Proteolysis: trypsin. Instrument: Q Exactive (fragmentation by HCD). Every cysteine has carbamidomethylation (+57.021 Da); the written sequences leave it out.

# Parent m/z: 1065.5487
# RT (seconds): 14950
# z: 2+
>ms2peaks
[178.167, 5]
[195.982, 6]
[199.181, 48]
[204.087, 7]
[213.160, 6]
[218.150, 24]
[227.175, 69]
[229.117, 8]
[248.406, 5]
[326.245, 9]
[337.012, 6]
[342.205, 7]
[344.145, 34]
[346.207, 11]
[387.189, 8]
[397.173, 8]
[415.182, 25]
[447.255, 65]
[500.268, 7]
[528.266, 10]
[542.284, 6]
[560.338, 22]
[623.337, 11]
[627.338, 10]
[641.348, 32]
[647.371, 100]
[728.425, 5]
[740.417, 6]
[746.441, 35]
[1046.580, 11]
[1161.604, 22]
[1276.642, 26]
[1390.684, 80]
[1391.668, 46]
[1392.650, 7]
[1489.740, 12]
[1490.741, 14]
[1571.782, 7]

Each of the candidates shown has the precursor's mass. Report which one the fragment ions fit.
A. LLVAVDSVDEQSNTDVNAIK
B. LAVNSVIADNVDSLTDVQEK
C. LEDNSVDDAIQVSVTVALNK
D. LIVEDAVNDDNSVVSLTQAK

D

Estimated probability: 99%
Annotation: 199.181 -> a2 | 213.160 -> int IV | 218.150 -> y2 | 227.175 -> b2 | 229.117 -> int VE | 326.245 -> b3 | 344.145 -> int VED | 346.207 -> y3 | 415.182 -> int VEDA | 447.255 -> y4 | 560.338 -> y5 | 623.337 -> b6-H2O | 641.348 -> b6 | 647.371 -> y6 | 728.425 -> y7-H2O | 740.417 -> b7 | 746.441 -> y7 | 1046.580 -> y10 | 1161.604 -> y11 | 1276.642 -> y12 | 1390.684 -> y13 | 1489.740 -> y14 | 1490.741 -> y14 isotope